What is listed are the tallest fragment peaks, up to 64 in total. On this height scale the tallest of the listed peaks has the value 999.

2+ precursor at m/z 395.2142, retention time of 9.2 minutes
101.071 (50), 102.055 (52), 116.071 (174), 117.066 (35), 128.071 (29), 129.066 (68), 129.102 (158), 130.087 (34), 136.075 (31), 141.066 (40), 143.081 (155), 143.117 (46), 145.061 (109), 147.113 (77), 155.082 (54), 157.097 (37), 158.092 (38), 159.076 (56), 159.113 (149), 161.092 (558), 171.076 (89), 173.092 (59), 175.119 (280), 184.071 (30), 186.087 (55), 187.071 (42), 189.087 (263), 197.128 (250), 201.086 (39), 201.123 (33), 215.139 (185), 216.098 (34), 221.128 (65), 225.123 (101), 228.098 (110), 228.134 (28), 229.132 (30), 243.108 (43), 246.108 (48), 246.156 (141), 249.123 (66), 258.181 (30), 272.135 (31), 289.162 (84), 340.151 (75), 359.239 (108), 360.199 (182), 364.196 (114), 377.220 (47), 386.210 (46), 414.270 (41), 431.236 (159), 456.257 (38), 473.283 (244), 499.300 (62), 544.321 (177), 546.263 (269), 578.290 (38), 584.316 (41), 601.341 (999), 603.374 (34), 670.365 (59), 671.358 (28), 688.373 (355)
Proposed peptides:
* TSGANLAR | secure
Modifications: none
Formula: C31H56N12O12
Monoisotopic mass: 788.4141 Da
Precursor mass error: -0.3 ppm
Matched intensity: 56%
Bonds covered: 7 of 7
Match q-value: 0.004
Organism: Marchantia polymorpha
Neutral mass: 788.414 Da
Termini: one end was not made by the enzyme
Residues whose order the peaks leave open: none
What each peak is: [(175.119, "y1"), (246.156, "y2"), (359.239, "y3"), (473.283, "y4"), (544.321, "y5"), (601.341, "y6"), (688.373, "y7"), (189.087, "b2"), (246.108, "b3"), (158.092, "y1-NH3"), (229.132, "y2-NH3"), (456.257, "y4-NH3"), (584.316, "y6-NH3"), (670.365, "y7-H2O"), (171.076, "b2-H2O"), (228.098, "b3-H2O"), (161.092, "a2"), (386.210, "prec-H2O++"), (101.071, "GA-CO internal"), (117.066, "SG-CO internal"), (129.066, "GA internal"), (145.061, "SG internal"), (186.087, "AN internal"), (216.098, "SGA internal"), (228.134, "NL internal"), (243.108, "GAN internal")]

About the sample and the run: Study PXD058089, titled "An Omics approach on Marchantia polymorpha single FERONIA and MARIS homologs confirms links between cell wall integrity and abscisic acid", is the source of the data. This one is from Marchantia polymorpha. Sample conditions: run type: fraction series; material: thallus with rhizoids; pooled conditions: Tak-1, Tak-2, Mpfer-1, Mpmri-1; extract: strong cation exchange fractionation; fraction: SCX fraction 5. Proteolysis: trypsin. Instrument and fragmentation method: Q Exactive Plus, HCD.